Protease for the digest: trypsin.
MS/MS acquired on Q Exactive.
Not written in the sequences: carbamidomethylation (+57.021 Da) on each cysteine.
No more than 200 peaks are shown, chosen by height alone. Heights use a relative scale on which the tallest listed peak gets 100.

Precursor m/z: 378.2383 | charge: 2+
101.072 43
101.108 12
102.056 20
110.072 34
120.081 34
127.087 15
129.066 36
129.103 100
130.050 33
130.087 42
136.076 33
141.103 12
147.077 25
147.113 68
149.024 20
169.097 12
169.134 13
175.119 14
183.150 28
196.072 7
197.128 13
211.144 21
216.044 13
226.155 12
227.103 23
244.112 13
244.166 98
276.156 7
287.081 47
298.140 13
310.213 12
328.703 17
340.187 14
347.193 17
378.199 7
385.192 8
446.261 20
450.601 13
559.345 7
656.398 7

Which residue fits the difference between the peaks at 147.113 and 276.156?
A gap of 129.043 fits glutamate (E), residue mass 129.043.

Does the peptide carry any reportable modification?
No modifications to list.

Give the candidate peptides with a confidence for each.
VPLVAEK, 99%

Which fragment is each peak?
129.103 = y1-H2O | 147.113 = y1 | 130.087 = y1-NH3 | 102.056 = immonium E | 446.261 = y4 | 328.703 = y6++ | 347.193 = y3 | 169.134 = a2 | 197.128 = b2 | 101.108 = immonium K | 310.213 = b3 | 276.156 = y2 | 559.345 = y5 | 656.398 = y6

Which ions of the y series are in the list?
y1, y2, y3, y4, y5 and y6.

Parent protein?
Glycine--tRNA ligase (GARS1, F7CMB4), residues 478 to 484; the same sequence is also encoded elsewhere (other genes: 1).

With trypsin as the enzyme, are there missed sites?
Count: 0.

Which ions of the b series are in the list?
b2 and b3.